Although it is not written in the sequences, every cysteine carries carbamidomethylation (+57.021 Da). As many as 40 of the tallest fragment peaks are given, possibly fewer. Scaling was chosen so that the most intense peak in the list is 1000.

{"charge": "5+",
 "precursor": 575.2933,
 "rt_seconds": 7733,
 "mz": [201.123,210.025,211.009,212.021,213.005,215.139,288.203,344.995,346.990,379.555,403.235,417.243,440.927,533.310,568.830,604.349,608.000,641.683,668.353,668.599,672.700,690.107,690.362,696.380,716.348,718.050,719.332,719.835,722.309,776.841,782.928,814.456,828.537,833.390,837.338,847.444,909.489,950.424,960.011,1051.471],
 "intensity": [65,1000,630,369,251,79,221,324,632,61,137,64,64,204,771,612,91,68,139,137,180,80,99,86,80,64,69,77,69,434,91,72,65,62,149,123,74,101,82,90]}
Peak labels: 215.139 -> internal-LT; 288.203 -> y2; 379.555 -> y9 3+; 403.235 -> y10 3+; 417.243 -> y3; 440.927 -> y11 3+; 533.310 -> y8 2+; 568.830 -> y9 2+; 604.349 -> y10 2+; 608.000 -> y15 3+; 641.683 -> y16 3+; 719.332 -> b12 2+; 719.835 -> b12 2+ isotope; 722.309 -> b6; 776.841 -> b13 2+; 782.928 -> y13 2+; 833.390 -> b14 2+; 837.338 -> b7; 847.444 -> y14 2+; 950.424 -> b8; 1051.471 -> b9
Proposed peptide: DSSREFDLTKEEDLAALRHEIELR, secure
Mods: none
Elemental formula: C122H198N36O44
Calculated mass: 2871.4363 Da
Mass error: -2.1 ppm
Matched intensity: 45%
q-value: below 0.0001

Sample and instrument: The study's record names Homo sapiens and Mus musculus. The digest was prepared with trypsin. The data come from Q Exactive.